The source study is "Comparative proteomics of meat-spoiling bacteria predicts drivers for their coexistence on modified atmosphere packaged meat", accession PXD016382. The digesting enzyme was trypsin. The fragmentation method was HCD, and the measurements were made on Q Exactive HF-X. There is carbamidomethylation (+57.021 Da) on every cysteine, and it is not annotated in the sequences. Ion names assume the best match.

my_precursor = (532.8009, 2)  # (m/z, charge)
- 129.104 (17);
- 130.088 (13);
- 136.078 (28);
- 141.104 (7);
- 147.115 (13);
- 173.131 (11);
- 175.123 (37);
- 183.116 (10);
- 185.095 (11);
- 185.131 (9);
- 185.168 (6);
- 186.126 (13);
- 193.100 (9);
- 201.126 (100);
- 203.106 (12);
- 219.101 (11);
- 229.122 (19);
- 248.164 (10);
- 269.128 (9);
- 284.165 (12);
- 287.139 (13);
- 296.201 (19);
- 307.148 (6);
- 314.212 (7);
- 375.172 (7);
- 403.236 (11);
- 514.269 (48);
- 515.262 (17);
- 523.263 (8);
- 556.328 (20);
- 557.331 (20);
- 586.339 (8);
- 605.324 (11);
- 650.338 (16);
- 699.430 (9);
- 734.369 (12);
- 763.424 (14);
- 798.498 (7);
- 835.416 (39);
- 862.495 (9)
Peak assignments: y5 at 650.338, y6 at 763.424, y7 at 862.495, b2 at 203.106, b2-H2O at 185.095, b3-H2O at 284.165
Peptide matches:
- TTVINM(ox)ITR - very likely
Molecular formula: C44H81N13O15S
Bonds covered: 3 of 8
Observed mass: 1063.587 Da